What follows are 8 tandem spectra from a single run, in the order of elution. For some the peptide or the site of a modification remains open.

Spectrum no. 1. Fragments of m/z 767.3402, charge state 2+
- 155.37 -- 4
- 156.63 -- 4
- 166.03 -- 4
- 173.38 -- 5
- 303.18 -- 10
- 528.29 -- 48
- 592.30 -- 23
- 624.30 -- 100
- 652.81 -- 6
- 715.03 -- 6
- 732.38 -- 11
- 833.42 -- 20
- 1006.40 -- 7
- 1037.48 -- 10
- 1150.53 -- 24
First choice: GDGGPP[Oxidation]GM[Oxidation]TGFPGAAGR
Chance of being right: 75%
Assignments: 303.18 (y3) | 528.29 (y6) | 592.30 (y13-CH4SO 2+) | 624.30 (y13 2+) | 652.81 (y14 2+) | 732.38 (y8) | 833.42 (y9) | 1037.48 (y11) | 1150.53 (y12)

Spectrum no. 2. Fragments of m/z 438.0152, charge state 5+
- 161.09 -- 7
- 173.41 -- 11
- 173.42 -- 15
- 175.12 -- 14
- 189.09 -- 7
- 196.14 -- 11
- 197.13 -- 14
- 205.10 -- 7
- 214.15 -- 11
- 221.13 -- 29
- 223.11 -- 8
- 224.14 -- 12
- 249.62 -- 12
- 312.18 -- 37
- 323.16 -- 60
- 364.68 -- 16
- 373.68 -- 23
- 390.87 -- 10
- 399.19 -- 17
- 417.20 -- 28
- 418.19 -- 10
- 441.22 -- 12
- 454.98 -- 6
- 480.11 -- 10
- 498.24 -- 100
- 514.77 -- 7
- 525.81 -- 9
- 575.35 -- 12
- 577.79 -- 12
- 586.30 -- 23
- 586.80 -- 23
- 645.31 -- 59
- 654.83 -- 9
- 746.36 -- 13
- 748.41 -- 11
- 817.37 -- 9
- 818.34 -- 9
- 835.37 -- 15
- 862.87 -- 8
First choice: QLLYKHFDGSYSTFGEHR as its M+1 isotope
Chance of being right: 90%
Chemical formula: C100H141N27O29 | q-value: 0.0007
Assignments: 161.09 (internal ST-CO) | 175.12 (y1) | 189.09 (internal ST) | 205.10 (internal FG) | 214.15 (a2) | 224.14 (b2-H2O) | 249.62 (y4 2+) | 312.18 (y2) | 323.16 (y5 2+) | 364.68 (y6-H2O 2+) | 373.68 (y6 2+) | 417.20 (y7 2+) | 441.22 (y3) | 498.24 (y4) | 514.77 (b8-NH3 2+) | 586.30 (b10-H2O 2+) | 586.80 (b10-NH3 2+) | 645.31 (y5) | 746.36 (y6)

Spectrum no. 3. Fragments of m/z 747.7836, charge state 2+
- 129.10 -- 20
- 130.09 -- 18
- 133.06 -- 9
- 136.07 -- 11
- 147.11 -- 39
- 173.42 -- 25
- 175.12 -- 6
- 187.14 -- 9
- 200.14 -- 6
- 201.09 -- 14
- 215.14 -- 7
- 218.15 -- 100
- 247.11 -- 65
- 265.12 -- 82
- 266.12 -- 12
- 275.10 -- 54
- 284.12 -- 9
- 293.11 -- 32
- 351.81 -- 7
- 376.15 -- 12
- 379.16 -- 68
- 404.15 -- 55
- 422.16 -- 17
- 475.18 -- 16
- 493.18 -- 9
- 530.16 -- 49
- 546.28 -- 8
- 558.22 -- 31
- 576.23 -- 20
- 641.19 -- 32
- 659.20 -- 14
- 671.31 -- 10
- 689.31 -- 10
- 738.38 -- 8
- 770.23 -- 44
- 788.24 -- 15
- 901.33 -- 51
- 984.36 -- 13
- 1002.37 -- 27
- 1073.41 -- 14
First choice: EYEATLEEC[Trioxidation]C[Carboxymethyl]AK
Chance of being right: 90%
Chemical formula: C59H91N13O28S2 | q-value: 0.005
Assignments: 129.10 (y1-H2O) | 130.09 (y1-NH3) | 136.07 (Imm-Y) | 147.11 (y1) | 187.14 (internal TL-CO) | 200.14 (y2-H2O) | 201.09 (internal EA) | 215.14 (internal TL) | 218.15 (y2) | 265.12 (a2) | 275.10 (b2-H2O) | 293.11 (b2) | 379.16 (y3) | 404.15 (b3-H2O) | 422.16 (b3) | 475.18 (b4-H2O) | 493.18 (y8-NH3 2+) | 530.16 (y4) | 576.23 (b5-H2O) | 641.19 (y5-H2O) | 659.20 (y5) | 689.31 (b6-H2O) | 770.23 (y6-H2O) | 788.24 (y6) | 901.33 (y7) | 984.36 (y8-H2O) | 1002.37 (y8) | 1073.41 (y9)

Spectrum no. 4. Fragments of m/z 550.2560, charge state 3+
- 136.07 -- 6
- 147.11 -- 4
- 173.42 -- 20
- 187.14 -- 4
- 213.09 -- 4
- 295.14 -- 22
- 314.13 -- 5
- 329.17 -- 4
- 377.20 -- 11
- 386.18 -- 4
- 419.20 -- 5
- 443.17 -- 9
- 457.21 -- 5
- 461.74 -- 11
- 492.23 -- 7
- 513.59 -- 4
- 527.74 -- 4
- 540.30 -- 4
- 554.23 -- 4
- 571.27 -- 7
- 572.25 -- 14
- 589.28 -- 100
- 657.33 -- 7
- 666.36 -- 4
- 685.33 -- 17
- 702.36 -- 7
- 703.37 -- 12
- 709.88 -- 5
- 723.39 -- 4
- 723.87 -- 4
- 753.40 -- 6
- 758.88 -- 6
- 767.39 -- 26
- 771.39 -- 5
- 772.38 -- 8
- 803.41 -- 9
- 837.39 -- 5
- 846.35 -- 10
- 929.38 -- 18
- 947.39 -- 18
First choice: TFHADIC[Carboxymethyl]TLPDTEK
Chance of being right: 99%
Chemical formula: C71H109N17O26S | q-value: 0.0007
Assignments: 147.11 (y1) | 213.09 (internal PD) | 295.14 (y5 2+) | 314.13 (internal PDT) | 377.20 (y3) | 386.18 (b3) | 443.17 (internal PDTE) | 457.21 (b4) | 492.23 (y4) | 554.23 (b5-H2O) | 571.27 (y5-H2O) | 572.25 (b5) | 589.28 (y5) | 657.33 (a6) | 685.33 (b6) | 702.36 (y6) | 803.41 (y7) | 846.35 (b7) | 929.38 (b8-H2O) | 947.39 (b8)

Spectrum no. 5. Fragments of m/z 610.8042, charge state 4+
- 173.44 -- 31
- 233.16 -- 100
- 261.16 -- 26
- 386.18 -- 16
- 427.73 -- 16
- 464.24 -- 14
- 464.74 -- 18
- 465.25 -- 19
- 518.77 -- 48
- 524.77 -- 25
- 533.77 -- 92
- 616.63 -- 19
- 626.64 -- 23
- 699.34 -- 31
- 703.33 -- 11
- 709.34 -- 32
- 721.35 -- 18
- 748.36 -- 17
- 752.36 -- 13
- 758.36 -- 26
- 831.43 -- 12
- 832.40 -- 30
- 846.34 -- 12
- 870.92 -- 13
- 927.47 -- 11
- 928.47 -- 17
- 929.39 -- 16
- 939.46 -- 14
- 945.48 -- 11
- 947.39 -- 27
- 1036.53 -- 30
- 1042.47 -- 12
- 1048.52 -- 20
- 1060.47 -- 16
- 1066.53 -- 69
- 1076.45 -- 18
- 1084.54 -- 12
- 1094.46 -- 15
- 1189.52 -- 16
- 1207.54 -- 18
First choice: LFTFHADIC[Carboxymethyl]TLPDTEK[Hex]QIK
Chance of being right: 30%
Close rivals: LFTFHADIC[Carboxymethyl]TLPDTEKQIK[Hex] [10%]
The site of the modification is ambiguous.
Assignments (best match): 233.16 (a2) | 261.16 (b2) | 386.18 (internal TFH) | 464.24 (b8-H2O 2+) | 709.34 (b12 2+) | 748.36 (y11 2+) | 832.40 (b7) | 927.47 (b8-H2O) | 945.48 (b8) | 1189.52 (b10-H2O) | 1207.54 (b10)

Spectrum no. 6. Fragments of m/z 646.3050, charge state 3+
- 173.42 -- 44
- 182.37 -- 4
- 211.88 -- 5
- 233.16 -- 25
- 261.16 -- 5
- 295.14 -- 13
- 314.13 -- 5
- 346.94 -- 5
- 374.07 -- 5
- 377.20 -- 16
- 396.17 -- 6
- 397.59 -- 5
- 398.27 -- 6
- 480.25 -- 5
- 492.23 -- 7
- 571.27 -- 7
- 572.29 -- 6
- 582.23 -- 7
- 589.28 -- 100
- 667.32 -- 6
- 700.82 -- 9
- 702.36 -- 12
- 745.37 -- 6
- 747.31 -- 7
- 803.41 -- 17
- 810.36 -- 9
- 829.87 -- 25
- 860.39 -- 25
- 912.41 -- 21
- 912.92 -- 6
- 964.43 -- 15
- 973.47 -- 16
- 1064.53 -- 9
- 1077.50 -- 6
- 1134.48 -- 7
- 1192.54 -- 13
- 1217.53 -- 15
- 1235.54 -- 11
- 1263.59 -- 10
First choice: LFT[Formyl]FHADIC[Carboxymethyl]TLPDTEK
Chance of being right: 85%
Chemical formula: C87H129N19O29S | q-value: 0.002
Assignments: 233.16 (a2) | 261.16 (b2) | 295.14 (y5 2+) | 314.13 (internal PDT) | 377.20 (y3) | 492.23 (y4) | 571.27 (y5-H2O) | 589.28 (y5) | 700.82 (y12 2+) | 702.36 (y6) | 745.37 (b6) | 803.41 (y7) | 829.87 (y14-H2O 2+) | 860.39 (b7) | 912.41 (y15 2+) | 964.43 (y8) | 973.47 (b8) | 1077.50 (y9) | 1134.48 (b9) | 1192.54 (y10) | 1217.53 (b10-H2O) | 1235.54 (b10) | 1263.59 (y11)

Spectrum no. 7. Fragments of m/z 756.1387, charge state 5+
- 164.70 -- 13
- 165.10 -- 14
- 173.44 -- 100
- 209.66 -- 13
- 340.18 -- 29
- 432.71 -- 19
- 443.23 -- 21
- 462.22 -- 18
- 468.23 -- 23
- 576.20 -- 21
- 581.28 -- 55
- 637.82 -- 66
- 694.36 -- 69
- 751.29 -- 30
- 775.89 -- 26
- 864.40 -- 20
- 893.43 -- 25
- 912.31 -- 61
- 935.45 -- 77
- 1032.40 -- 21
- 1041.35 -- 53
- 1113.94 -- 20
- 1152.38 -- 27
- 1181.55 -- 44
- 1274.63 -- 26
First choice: RHPYFYAPELLYYANKYN[Deamidated]GVFQEC[Carboxymethyl]C[Carboxymethyl]QAEDK
Chance of being right: 60%
Close rivals: RHPYFYAPELLYYAN[Deamidated]KYNGVFQEC[Carboxymethyl]C[Carboxymethyl]QAEDK [20%]
The site of the modification is ambiguous.
Assignments (best match): 340.18 (internal PEL) | 432.71 (b6 2+) | 462.22 (y4) | 468.23 (b7 2+) | 576.20 (y9-H2O 2+) | 581.28 (b9 2+) | 637.82 (b10 2+) | 694.36 (b11 2+) | 751.29 (y6) | 775.89 (b12 2+) | 864.40 (b6) | 912.31 (y7) | 935.45 (b7) | 1032.40 (y17 2+) | 1041.35 (y8) | 1113.94 (y18 2+) | 1152.38 (y9-NH3) | 1181.55 (b19 2+) | 1274.63 (b10)

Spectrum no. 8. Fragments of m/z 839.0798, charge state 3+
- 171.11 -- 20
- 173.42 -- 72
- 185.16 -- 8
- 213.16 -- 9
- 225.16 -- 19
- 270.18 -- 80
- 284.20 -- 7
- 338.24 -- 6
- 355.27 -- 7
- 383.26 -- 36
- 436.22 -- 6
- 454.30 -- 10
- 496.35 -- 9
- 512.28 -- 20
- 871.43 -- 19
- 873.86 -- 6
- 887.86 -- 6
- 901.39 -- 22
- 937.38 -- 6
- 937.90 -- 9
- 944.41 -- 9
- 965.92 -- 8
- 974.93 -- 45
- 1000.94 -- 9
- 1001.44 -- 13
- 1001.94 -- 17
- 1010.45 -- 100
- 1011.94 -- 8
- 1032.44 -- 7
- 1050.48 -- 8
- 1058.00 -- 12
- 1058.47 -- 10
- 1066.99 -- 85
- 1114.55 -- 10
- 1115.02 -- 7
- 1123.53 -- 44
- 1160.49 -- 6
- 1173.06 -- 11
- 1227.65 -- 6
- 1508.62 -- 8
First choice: no peptide assigned

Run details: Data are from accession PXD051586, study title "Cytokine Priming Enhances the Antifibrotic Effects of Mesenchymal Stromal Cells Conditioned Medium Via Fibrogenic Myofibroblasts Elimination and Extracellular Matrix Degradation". Sampled organism(s): Homo sapiens. Conditioned medium concentrated on 3 kDa filters, protein quantified by Bradford, trypsin digestion; label-free LC-MS/MS on Ultimate 3000 HPLC with Orbitrap Fusion; Mascot search against human SwissProt. Recorded for this sample: strain: adipose-derived mesenchymal stromal cells; material: conditioned medium; treatment: none (resting); extract: proteins retained on 3 kDa filter. The protease used was trypsin. For these measurements the instrument was Orbitrap Fusion.